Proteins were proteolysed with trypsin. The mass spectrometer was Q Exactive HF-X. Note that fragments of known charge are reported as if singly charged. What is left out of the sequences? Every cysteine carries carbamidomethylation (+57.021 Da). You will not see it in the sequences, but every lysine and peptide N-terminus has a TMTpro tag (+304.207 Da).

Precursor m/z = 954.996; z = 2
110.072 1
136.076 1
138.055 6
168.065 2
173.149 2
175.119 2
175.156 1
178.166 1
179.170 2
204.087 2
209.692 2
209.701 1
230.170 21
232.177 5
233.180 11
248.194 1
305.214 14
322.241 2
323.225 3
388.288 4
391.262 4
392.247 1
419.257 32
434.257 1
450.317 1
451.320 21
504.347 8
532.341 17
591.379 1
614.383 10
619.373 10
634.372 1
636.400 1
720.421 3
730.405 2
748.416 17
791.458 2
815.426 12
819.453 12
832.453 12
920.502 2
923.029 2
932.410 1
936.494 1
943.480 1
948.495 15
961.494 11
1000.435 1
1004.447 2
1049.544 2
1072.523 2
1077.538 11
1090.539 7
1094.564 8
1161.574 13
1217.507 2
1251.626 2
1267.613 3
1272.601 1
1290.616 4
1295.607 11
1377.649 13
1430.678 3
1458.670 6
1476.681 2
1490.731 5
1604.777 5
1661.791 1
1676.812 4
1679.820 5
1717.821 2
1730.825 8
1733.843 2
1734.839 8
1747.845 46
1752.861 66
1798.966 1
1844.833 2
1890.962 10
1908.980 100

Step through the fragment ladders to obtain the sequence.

The neutral mass of the precursor (m/z 954.996, 2+) is 1907.977 Da.

y series, C-terminal end first, starting from the mass of water plus a proton (19.018):
y1 451.320: +432.302 = K(+304.21)
y2 614.383: +163.063 = Y
y ion 832.453: +218.070 = possibly A + M(+15.99), or M + S
y ion 961.494: +129.041 = E
y ion 1090.539: +129.045 = E
y ion 1161.574: +71.035 = A
y ion 1290.616: +129.042 = E
y ion 1377.649: +87.033 = S
y ion 1490.731: +113.082 = L/I
What remains between the final y ion and the whole peptide (MH+)? 418.25 = N with the terminal +304.21

From the N-terminus, the b series, with one proton (1.007) as its origin:
b1 419.257: +418.250 = N with the terminal +304.21
b2 532.341: +113.084 = L/I
b3 619.373: +87.032 = S
b4 748.416: +129.043 = E
b5 819.453: +71.037 = A
b6 948.495: +129.042 = E
b7 1077.538: +129.043 = E
b ion 1295.607: +218.069 = possibly A + M(+15.99), or M + S
b ion 1458.670: +163.063 = Y
Spacing between the final b ion and MH+ minus water: 432.30 = K(+304.21)

The steps fix NLSEAEE[218.069 Da]YK, where a mass stands for residues that they leave open. I and L are not distinguished.

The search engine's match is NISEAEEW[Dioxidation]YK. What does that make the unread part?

W[Dioxidation] accounts for the 218.069 gap (calc. 218.069).
Calculated mass 1907.976 Da; observed 1907.977 Da.

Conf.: probable, 90%
Peak assignments: 136.076 [imm(Y)], 305.214 [intact tag], 391.262 [a1], 419.257 [b1], 451.320 [y1], 504.347 [a2], 532.341 [b2], 591.379 [a3], 614.383 [y2], 619.373 [b3], 720.421 [a4], 730.405 [b4-H2O], 748.416 [b4], 791.458 [a5], 815.426 [y3-NH3], 819.453 [b5], 832.453 [y3], 920.502 [a6], 943.480 [y4-H2O], 948.495 [b6], 961.494 [y4], 1049.544 [a7], 1072.523 [y5-H2O], 1077.538 [b7], 1090.539 [y5], 1161.574 [y6], 1267.613 [a8], 1272.601 [y7-H2O], 1290.616 [y7], 1295.607 [b8], 1377.649 [y8], 1430.678 [a9], 1458.670 [b9], 1490.731 [y9], 1908.980 [precursor]